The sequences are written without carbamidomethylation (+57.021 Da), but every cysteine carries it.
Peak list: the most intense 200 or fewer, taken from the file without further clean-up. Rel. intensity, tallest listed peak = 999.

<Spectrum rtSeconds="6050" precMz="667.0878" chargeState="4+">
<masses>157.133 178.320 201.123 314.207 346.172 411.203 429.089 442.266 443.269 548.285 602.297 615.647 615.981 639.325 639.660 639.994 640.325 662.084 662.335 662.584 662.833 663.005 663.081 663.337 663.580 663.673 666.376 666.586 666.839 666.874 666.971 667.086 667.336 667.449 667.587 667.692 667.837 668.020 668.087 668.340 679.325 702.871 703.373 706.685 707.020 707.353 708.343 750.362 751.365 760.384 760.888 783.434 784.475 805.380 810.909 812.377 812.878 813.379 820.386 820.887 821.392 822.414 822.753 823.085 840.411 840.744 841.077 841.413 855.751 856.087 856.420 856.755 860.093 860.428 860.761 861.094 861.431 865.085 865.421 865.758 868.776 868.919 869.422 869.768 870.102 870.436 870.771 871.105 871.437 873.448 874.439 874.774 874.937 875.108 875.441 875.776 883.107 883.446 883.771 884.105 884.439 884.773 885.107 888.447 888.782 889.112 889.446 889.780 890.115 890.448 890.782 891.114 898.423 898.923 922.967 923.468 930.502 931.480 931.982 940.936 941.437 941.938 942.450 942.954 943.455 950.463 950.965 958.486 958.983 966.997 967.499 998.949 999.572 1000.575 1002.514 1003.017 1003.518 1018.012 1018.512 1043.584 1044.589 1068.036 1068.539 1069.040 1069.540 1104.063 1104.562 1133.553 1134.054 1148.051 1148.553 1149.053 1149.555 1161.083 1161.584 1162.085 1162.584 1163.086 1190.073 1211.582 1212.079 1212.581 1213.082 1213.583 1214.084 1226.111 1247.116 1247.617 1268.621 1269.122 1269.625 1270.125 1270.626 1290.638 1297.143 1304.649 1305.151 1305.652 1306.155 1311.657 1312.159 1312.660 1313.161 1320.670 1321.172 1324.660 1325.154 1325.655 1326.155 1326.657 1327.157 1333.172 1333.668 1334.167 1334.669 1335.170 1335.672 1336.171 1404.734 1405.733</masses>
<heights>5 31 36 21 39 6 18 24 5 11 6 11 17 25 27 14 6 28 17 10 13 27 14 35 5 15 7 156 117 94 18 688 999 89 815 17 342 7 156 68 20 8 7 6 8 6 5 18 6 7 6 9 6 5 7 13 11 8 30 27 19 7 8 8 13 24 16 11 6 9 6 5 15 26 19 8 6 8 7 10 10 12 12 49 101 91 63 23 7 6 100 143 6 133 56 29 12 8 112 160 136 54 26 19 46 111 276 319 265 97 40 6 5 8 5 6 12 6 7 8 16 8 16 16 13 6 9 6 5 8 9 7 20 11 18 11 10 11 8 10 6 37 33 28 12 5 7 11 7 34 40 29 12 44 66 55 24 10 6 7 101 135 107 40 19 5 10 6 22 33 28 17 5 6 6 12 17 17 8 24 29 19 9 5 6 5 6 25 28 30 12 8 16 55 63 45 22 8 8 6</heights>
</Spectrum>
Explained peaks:
ion	m/z
y4	548.285
y5	679.325
y6	750.362
y7++	411.203
y13++	708.343
y15++	820.386
y17++	950.463
y22+++	822.414
z7	805.380
z15++	812.377
z16++	868.919
z20++	1104.063
z21++	1161.083
z23+++	860.093
b17++	922.967
b17+++	615.647
b18++	958.486
b18+++	639.325
b19+++	663.005
b20+++	706.685
b23+++	840.411
c3	346.172
c7	783.434
c8	930.502
c9	1043.584
c12	1404.734
c12++	702.871
c13++	760.384
c14++	810.909
c17++	931.480
c18++	966.997
c19++	1002.514
c20++	1068.036
c21++	1148.051
c22++	1212.079
c23++	1268.621
precursor++++	667.086
precursor+++	889.112
b17+++ 13C	615.981
b18+++ 13C	639.660
b18+++ 13C2	639.994
b18+++ 13C3	640.325
b19+++ 13C	663.337
b19+++ 13C2	663.673
precursor++++ 13C	667.336
precursor++++ 13C2	667.587
precursor++++ 13C3	667.837
c12++ 13C	703.373
b20+++ 13C	707.020
b20+++ 13C2	707.353
y6 13C	751.365
c13++ 13C	760.888
z15++ 13C	812.878
z15++ 13C2	813.379
y15++ 13C	820.887
y15++ 13C2	821.392
y22+++ 13C	822.753
y22+++ 13C2	823.085
b23+++ 13C	840.744
b23+++ 13C2	841.077
b23+++ 13C3	841.413
z23+++ 13C	860.428
z23+++ 13C2	860.761
z23+++ 13C3	861.094
z16++ 13C	869.422
precursor+++ 13C	889.446
precursor+++ 13C2	889.780
precursor+++ 13C3	890.115
b17++ 13C	923.468
c17++ 13C	931.982
y17++ 13C	950.965
b18++ 13C	958.983
c18++ 13C	967.499
c19++ 13C	1003.017
c19++ 13C2	1003.518
c9 13C	1044.589
c20++ 13C	1068.539
c20++ 13C2	1069.040
c20++ 13C3	1069.540
z20++ 13C	1104.562
c21++ 13C	1148.553
c21++ 13C2	1149.053
c21++ 13C3	1149.555
z21++ 13C	1161.584
z21++ 13C2	1162.085
z21++ 13C3	1162.584
c22++ 13C	1212.581
c22++ 13C2	1213.082
c22++ 13C3	1213.583
c23++ 13C	1269.122
c23++ 13C2	1269.625
c23++ 13C3	1270.125
c12 13C	1405.733
Rank 1: AEQNLPIFIHSHDTAGLAAMCQLK - almost certain
Mods: only the fixed ones
Elemental formula: C116H185N33O35S2
Calculated monoisotopic mass: 2664.3152 Da
Intensity explained: 63%
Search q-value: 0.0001

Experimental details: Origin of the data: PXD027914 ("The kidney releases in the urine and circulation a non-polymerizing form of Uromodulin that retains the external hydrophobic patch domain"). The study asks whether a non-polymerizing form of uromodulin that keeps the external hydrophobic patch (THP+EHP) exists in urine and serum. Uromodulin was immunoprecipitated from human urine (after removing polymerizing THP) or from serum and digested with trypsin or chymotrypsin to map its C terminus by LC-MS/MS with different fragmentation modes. The sample: organism: Homo sapiens; method: Orbitrap Fusion Lumos, trypsin digest, EThcD. The protease used was trypsin. Ion dissociation was performed by EThcD.